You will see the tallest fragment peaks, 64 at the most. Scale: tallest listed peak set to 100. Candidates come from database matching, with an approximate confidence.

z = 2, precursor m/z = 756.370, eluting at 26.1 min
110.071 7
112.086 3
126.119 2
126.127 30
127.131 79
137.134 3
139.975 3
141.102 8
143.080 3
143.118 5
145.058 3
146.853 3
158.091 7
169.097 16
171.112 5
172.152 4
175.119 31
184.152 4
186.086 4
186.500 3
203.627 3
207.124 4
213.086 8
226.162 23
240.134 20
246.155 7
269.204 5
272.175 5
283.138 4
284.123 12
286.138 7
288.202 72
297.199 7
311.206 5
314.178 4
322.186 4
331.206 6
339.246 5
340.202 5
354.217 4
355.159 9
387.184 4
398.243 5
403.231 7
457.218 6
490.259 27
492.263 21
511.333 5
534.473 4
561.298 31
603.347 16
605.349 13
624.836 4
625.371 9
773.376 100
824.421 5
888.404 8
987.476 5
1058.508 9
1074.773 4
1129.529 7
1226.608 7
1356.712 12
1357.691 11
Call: VADPAAVDPDTEGVR (99%)
Formula: C63H102N18O25
Matched intensity: 37%
Bonds covered: 10 of 14
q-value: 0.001
Organism: Actinosynnema pretiosum
Ion assignments: y1 at 175.119; y3 at 331.206; y5 at 561.298; y7 at 773.376; y8 at 888.404; y9 at 987.476; y10 at 1058.508; y11 at 1129.529; y12 at 1226.608; b2 at 171.112; b3 at 286.138; y1-NH3 at 158.091; y3-NH3 at 314.178; a2 at 143.118; int(PAA) at 240.134; int(ADP) at 284.123; int(ADPA) at 355.159; int(TEGV) at 387.184; imm(R-NH3) at 112.086

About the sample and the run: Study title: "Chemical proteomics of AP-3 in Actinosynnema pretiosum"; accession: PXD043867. Species sampled: Actinosynnema pretiosum. The proteins had been digested by trypsin. The measurements used Orbitrap Fusion Lumos as the mass spectrometer and HCD for fragmentation.